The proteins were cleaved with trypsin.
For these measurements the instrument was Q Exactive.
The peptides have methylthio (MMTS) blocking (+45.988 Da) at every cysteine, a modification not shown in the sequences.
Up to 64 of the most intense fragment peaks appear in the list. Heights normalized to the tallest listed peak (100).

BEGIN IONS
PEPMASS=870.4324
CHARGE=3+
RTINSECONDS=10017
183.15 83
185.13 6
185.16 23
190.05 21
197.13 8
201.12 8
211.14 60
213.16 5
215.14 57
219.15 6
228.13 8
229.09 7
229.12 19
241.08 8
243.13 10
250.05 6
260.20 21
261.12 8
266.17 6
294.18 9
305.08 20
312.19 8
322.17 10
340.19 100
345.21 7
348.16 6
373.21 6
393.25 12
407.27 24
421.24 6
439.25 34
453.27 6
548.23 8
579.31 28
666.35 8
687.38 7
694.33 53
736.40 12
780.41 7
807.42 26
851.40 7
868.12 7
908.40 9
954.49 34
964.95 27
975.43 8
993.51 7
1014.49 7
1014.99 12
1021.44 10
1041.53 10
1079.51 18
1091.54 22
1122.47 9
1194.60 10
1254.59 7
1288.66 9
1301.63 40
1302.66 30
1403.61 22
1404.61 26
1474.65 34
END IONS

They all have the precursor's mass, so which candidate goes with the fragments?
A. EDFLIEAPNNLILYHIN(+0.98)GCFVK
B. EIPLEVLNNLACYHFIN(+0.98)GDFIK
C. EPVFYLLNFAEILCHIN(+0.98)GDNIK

EIPLEVLNNLACYHFIN(+0.98)GDFIK, candidate B.

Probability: 0.99
Marked peaks:
internal IP-CO	183.15
internal LA	185.13
internal VL-CO	185.16
internal EV-CO	201.12
internal IP	211.14
internal VL	213.16
a(2)	215.14
internal LN	228.13
internal NN	229.09
internal EV	229.12
b(2)	243.13
y(2)	260.20
a(3)	312.19
b(3)-H2O	322.17
b(3)	340.19
y(3)	407.27
internal PLEV	439.25
b(4)	453.27
y(5)	579.31
y(6)	694.33
y(7)	807.42
y(14)++	851.40
y(15)++	908.40
y(8)	954.49
y(16)++	964.95
y(17)++	1014.49
y(17)++ isotope	1014.99
y(9)	1091.54
y(10)	1254.59
y(11)	1403.61
y(11) isotope	1404.61
y(12)	1474.65